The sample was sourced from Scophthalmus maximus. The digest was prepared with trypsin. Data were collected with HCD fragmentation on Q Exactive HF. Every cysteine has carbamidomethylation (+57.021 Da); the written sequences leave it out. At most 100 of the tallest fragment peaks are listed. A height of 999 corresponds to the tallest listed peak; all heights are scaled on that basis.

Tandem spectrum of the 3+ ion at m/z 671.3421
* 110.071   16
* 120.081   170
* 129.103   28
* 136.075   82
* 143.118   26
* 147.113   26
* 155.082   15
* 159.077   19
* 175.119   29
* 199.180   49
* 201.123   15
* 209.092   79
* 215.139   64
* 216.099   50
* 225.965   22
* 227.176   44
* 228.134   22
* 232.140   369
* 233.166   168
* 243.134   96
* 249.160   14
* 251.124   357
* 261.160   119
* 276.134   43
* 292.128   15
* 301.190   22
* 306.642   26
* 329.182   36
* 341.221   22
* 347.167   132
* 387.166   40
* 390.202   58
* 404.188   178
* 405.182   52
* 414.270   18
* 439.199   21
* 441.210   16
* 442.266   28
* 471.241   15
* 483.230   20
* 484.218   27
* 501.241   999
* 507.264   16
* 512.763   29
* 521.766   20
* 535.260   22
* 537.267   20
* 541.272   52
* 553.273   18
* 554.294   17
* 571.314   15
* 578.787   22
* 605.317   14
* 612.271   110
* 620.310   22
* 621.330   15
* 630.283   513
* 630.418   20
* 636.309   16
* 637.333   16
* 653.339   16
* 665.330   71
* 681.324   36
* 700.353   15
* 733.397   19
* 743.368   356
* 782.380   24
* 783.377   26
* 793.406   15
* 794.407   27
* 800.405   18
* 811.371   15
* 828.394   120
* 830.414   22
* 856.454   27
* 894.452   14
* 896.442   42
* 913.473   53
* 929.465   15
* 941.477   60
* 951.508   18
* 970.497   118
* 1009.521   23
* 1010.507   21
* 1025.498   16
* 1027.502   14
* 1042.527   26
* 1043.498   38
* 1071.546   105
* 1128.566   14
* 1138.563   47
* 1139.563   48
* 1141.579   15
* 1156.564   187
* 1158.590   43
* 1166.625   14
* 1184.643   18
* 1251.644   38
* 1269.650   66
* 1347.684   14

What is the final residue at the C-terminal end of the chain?
Arginine (R).

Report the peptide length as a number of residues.
18 residues.

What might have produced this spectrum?
FLEFQYLTGGLIEPGN[Deamidated]GR, 0.99

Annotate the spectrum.
120.081: Imm-F | 136.075: Imm-Y | 155.082: internal PG | 159.077: internal TG | 175.119: y1 | 199.180: internal LI-CO | 215.139: internal LT | 216.099: internal TGG | 227.176: internal LI | 228.134: internal GGL | 232.140: y2 | 233.166: a2 | 243.134: internal LE | 251.124: y5(2+) | 261.160: b2 | 276.134: internal FQ | 292.128: internal QY | 306.642: y6-H2O(2+) | 329.182: internal LTGG | 347.167: y3 | 387.166: y4-NH3 | 390.202: b3 | 404.188: y4 | 439.199: internal FQY | 484.218: y5-NH3 | 501.241: y5 | 537.267: b4 | 612.271: y6-H2O | 630.283: y6 | 637.333: a5 | 665.330: b5 | 743.368: y7 | 811.371: b6-NH3 | 828.394: b6 | 856.454: y8 | 896.442: y9-NH3 | 913.473: y9 | 941.477: b7 | 970.497: y10 | 1025.498: b8-NH3 | 1042.527: b8 | 1071.546: y11 | 1128.566: a10 | 1138.563: b10-H2O | 1139.563: b10-H2O M+1 | 1156.564: b10 | 1166.625: y12-H2O | 1251.644: b11-H2O | 1269.650: b11 | 1347.684: y13

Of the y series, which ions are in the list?
y1, y2, y3, y4, y5, y6, y7, y8, y9, y10, y11 and y13.